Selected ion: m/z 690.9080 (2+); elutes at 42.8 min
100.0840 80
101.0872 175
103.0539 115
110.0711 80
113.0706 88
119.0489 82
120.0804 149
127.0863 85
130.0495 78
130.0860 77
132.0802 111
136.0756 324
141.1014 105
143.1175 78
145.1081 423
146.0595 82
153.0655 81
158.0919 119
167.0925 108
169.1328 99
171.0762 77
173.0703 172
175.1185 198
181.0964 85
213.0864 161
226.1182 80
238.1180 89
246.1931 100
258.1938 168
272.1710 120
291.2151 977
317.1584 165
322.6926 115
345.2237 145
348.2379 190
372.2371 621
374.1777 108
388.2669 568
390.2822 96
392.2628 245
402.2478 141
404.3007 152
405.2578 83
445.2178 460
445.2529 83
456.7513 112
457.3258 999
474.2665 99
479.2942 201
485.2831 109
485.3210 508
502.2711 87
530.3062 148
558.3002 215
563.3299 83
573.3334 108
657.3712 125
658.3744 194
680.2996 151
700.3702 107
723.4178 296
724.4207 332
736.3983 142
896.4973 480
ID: (itraq4)-LNIPVSQVNPR
Reliability: 99%
Alternatives: none
Monoisotopic mass: 1379.8007 Da; Error: +0.6 ppm; Explained intensity: 31%; Bond coverage: 7 of 10
Ion assignments: 145.1081 (tag ion); 158.0919 (y1-NH3); 175.1185 (y1); 258.1938 (b1); 272.1710 (y2); 372.2371 (b2); 457.3258 (a3); 485.2831 (y4); 485.3210 (b3); 700.3702 (y6); 896.4973 (y8)

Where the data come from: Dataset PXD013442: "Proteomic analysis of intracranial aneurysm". Biological source: Homo sapiens. Conditions of this sample: material: brain vessel tissue; groups in itraq mix: control and three intracranial aneurysm subgroups (pooled). enzyme=trypsin. MS/MS on LTQ Orbitrap, fragmentation by HCD.